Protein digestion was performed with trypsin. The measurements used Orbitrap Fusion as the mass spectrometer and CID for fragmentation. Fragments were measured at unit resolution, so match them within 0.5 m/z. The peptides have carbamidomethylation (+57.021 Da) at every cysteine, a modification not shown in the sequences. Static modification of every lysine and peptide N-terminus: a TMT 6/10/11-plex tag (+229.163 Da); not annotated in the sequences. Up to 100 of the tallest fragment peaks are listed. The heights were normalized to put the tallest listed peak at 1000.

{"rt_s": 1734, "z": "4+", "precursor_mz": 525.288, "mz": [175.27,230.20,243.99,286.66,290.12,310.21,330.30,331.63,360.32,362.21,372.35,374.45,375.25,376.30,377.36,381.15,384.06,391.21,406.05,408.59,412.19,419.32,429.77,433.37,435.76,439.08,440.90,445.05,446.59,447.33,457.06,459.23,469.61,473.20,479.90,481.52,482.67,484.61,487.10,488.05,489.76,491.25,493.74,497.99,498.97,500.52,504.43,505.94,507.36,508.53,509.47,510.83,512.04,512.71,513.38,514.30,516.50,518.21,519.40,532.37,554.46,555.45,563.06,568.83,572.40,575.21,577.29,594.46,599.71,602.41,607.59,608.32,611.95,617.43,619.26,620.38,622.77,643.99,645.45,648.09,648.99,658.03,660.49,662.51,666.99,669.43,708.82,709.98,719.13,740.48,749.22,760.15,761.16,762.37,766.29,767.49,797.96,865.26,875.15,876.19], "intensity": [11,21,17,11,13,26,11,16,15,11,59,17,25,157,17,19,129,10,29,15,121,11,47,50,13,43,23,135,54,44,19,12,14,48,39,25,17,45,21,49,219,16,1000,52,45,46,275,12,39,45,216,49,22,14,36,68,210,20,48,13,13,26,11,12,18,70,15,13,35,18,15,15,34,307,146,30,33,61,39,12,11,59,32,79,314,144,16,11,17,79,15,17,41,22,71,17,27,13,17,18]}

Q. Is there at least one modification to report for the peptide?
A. Yes, it has oxidation on M9.

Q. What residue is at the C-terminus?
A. Lysine [K].

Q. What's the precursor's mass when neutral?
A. It is 2097.123 Da, since (m/z − 1.00728) × 4 gives that value.

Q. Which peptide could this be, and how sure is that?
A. ESESVDKVM[+15.9949]DQK
Confidence: confident, 99%
Close rivals: none

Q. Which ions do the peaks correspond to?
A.
| m/z | ion |
|---|---|
| 666.99 | b8++ |
| 617.43 | b7++ |
| 504.43 | y2 |
| 376.30 | y1 |
| 619.26 | y3 |
| 669.43 | y7++ |
| 384.06 | y4++ |
| 740.48 | b9++ |
| 766.29 | y4 |
| 611.95 | y6++ |
| 620.38 | y3 13C |
| 797.96 | b10++ |
| 377.36 | y1 13C |

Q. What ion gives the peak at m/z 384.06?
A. m/z 384.06 represents y4++, namely the last 4 residues (MDQK), charge 2+.

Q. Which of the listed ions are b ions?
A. b7, b8, b9 and b10.